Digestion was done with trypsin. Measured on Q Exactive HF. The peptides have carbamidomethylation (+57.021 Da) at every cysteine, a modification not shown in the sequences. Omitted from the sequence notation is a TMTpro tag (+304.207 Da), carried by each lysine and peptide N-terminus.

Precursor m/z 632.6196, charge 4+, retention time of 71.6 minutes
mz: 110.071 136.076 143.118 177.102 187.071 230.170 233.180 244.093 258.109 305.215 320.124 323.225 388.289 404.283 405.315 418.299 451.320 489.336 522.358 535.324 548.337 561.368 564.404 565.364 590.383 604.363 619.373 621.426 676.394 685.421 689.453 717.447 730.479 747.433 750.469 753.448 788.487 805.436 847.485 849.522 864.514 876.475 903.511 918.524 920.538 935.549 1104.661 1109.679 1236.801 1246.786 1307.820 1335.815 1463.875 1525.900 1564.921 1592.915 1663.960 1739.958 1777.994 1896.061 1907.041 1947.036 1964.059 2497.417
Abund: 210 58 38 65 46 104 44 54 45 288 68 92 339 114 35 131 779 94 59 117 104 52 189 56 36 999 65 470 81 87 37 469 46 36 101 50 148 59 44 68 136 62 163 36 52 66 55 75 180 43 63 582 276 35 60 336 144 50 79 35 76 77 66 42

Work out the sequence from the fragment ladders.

Converting the precursor at m/z 632.6196 (4+) to neutral mass gives 2526.449 Da.

y series (read from the C-terminus; start 19.018, water plus a proton):
y1 451.320: +432.302 = K(+304.21)
y2 564.404: +113.084 = L/I
y3 621.426: +57.022 = G
y4 750.469: +129.043 = E
y5 864.514: +114.045 = N
y6 935.549: +71.035 = A
Taking the last y ion from MH+ leaves 1591.91 = a stretch of undetermined residues

For the b series, read from the N-terminus and start from a proton (1.007):
b1 418.299: +417.292 = L/I with the terminal +304.21
b2 489.336: +71.037 = A
b3 604.363: +115.027 = D
b4 717.447: +113.084 = L/I
b5 788.487: +71.040 = A
b6 903.511: +115.024 = D
b7 1335.815: +432.304 = K(+304.21)
b8 1463.875: +128.060 = Q
b9 1592.915: +129.040 = E
b10 1663.960: +71.045 = A
b11 1777.994: +114.034 = N
b12 1907.041: +129.047 = E
b13 1964.059: +57.018 = G
Step from the final b ion to the whole peptide (MH+ - H2O): 545.39 = a mass that would fit K(+304.21) + L/I

The matching sequence is IADIADKQEANEGLK, which has a calculated mass of 2526.448 Da. The mass differences alone cannot distinguish L from I.

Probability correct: 0.99
Matched peaks: b3 (604.363), y1 (451.320), b7 (1335.815), y3 (621.426), b4 (717.447), b9 (1592.915), cleaved tag (305.215), b8 (1463.875), y2 (564.404), b6 (903.511), b5 (788.487), b10 (1663.960), y5 (864.514), b1 (418.299), internal DK (548.337), y4 (750.469), b2 (489.336), internal DKQ (676.394), b11 (1777.994), b13-NH3 (1947.036), b12 (1907.041), y6 (935.549), b13 (1964.059), internal ADK (619.373), a7 (1307.820), a9 (1564.921), internal DKQE (805.436), internal NE (244.093), internal KQ (561.368), internal AD (187.071), internal QE (258.109), y5-NH3 (847.485), a4 (689.453), y6-NH3 (918.524), internal ADKQ (747.433)